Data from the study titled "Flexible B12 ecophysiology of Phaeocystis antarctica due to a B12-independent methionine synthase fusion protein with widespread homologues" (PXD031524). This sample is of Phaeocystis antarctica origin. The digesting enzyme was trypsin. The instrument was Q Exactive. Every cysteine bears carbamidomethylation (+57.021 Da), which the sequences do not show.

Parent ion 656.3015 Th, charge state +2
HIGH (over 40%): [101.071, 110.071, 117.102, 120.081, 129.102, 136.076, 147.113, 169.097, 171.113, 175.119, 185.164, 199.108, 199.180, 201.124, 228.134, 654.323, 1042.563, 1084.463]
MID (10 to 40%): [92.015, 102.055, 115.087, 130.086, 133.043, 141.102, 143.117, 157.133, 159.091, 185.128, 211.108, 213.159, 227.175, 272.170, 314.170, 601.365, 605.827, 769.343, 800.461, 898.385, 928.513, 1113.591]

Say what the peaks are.
* 175.119 = y1
* 654.323 = y5
* 769.343 = y6
* 898.385 = y7
* 1084.463 = y8
* 228.134 = b2
* 211.108 = b2-NH3
* 101.071 = imm Q
* 102.055 = imm E
* 136.076 = imm Y
* 159.091 = imm W

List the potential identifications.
{"VQWEDSYTQR": "99%"}

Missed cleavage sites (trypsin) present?
Zero.

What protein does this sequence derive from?
NADH dehydrogenase [ubiquinone] iron-sulfur protein 4, mitochondrial (PANT1444_LOCUS13568, A0A7S0EV83), residues 94 to 103.

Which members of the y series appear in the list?
y1, y5, y6, y7 and y8.